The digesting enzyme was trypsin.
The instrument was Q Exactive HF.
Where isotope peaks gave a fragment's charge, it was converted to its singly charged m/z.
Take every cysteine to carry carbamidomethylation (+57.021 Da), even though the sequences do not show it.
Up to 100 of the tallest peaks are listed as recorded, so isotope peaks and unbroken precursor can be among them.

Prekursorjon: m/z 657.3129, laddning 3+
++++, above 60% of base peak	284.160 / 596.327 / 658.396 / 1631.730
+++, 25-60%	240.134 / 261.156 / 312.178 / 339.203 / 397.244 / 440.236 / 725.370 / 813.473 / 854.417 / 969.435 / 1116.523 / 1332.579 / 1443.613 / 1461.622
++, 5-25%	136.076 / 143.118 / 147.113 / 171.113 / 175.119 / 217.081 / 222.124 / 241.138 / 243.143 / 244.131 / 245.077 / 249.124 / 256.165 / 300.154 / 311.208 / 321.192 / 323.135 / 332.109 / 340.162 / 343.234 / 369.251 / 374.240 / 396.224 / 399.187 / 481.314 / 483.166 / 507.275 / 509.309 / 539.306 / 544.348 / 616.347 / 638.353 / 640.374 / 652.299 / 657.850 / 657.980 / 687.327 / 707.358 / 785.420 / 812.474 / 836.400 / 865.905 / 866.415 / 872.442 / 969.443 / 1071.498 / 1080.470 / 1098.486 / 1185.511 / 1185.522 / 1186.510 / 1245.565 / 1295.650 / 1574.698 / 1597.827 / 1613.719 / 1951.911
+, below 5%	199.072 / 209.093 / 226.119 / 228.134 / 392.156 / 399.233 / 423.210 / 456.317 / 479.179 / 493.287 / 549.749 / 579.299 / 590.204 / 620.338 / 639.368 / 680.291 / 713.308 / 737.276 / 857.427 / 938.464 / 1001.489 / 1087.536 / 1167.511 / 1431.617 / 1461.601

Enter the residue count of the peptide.
17 residues long.

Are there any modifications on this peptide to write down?
Yes. To report: cyclisation to pyroglutamate on the N-terminus.

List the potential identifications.
[Gln->pyro-Glu]-QKVGIEFSEDEEGVQHR (high)

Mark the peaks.
internal GI-CO (143.118) | internal GI (171.113) | y1 (175.119) | internal SE-H2O (199.072) | internal SE (217.081) | b2-H2O (222.124) | internal VQ (228.134) | b2 (240.134) | b2 isotope (241.138) | internal ED (245.077) | internal GIE (300.154) | a3 (311.208) | y2 (312.178) | b3-H2O (321.192) | internal SED (332.109) | b3 (339.203) | b4 (396.224) | y3-NH3 (423.210) | y3 (440.236) | internal FSED (479.179) | a5 (481.314) | b5 (509.309) | y4 (539.306) | y9 2+ (549.749) | y5-NH3 (579.299) | y5 (596.327) | b6-H2O (620.338) | b6 (638.353) | y6-H2O (707.358) | y6 (725.370) | b7 (785.420) | y7-H2O (836.400) | y7 (854.417) | y15 2+ (865.905) | b8 (872.442) | y8 (969.435) | b9 (1001.489) | y9-H2O (1080.470) | y9 (1098.486) | b10 (1116.523) | y10-H2O (1167.511) | y10 (1185.511) | y10 isotope (1186.510) | b11 (1245.565) | y11 (1332.579) | b13 (1431.617) | y12-H2O (1443.613) | y12 (1461.622) | y13 (1574.698) | y14-H2O (1613.719) | y14 (1631.730)

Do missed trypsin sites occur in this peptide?
1 altogether: after K2.